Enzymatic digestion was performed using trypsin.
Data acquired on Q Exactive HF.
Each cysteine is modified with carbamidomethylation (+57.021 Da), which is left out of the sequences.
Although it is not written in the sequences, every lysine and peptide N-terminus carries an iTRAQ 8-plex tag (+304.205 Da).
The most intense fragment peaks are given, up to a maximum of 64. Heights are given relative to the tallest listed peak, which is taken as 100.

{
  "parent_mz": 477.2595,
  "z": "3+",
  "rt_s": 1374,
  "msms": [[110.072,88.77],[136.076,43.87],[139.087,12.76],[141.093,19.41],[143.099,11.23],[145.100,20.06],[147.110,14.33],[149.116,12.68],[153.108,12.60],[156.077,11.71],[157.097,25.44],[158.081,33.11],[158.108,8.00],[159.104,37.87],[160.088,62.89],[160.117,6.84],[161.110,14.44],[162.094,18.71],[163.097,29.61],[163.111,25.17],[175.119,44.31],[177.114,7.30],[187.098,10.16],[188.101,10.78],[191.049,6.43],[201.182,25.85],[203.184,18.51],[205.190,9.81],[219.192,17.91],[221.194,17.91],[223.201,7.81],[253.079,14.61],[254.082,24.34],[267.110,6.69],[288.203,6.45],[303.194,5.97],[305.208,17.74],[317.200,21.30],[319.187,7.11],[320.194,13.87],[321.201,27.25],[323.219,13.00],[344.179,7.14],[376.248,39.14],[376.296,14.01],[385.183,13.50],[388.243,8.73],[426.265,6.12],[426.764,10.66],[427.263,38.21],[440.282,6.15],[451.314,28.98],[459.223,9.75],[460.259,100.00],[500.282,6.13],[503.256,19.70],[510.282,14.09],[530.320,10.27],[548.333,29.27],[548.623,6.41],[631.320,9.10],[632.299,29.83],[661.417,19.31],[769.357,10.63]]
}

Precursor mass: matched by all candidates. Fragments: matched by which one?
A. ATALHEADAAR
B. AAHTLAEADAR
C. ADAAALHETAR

ATALHEADAAR, labeled A. Looking at matched b and y ions, we get 8 for A, 3 for B and 2 for C.

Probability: 99%
Assigned peaks:
immonium H 110.072
y1 175.119
b1 376.248
y7(2+) 385.183
y5 503.256
b3-H2O 530.320
b3 548.333
y6 632.299
b4 661.417
y7 769.357